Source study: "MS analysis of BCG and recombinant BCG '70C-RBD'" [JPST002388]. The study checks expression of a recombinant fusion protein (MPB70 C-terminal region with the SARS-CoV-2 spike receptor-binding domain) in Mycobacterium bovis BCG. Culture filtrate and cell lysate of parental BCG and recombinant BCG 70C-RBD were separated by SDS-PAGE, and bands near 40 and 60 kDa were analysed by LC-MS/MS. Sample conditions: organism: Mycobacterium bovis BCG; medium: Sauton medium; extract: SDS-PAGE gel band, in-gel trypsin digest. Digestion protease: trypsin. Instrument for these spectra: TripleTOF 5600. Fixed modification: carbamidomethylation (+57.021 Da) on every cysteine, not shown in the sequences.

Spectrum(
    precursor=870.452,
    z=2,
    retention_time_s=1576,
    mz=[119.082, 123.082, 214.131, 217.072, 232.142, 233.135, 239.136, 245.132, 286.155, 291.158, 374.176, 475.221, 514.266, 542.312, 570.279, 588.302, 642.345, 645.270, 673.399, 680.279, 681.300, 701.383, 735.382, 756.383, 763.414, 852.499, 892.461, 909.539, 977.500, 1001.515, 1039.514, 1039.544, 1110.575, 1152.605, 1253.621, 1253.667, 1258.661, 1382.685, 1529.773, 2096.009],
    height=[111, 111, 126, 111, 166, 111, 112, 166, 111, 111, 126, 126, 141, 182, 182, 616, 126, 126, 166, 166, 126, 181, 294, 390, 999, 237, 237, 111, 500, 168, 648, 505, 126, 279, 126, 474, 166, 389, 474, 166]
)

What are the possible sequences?
#1 LPFETLFEPAISYGR (confidence 0.99)

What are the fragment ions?
214.13 [y2-H2O], 232.14 [y2], 475.22 [internal PFET], 588.30 [b5], 701.38 [b6], 756.38 [y13-H2O++], 763.41 [y7], 892.46 [y8], 977.50 [b8], 1039.51 [y9], 1152.61 [y10], 1253.67 [y11], 1258.66 [b11], 1382.69 [y12], 1529.77 [y13]

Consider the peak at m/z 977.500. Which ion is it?
m/z 977.500 is labelled b8, which refers to the first 8 residues (LPFETLFE), charge 1+.

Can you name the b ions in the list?
b5, b6, b8 and b11.

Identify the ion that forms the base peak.
It is y7 at m/z 763.414: the last 7 residues (PAISYGR), charge 1+.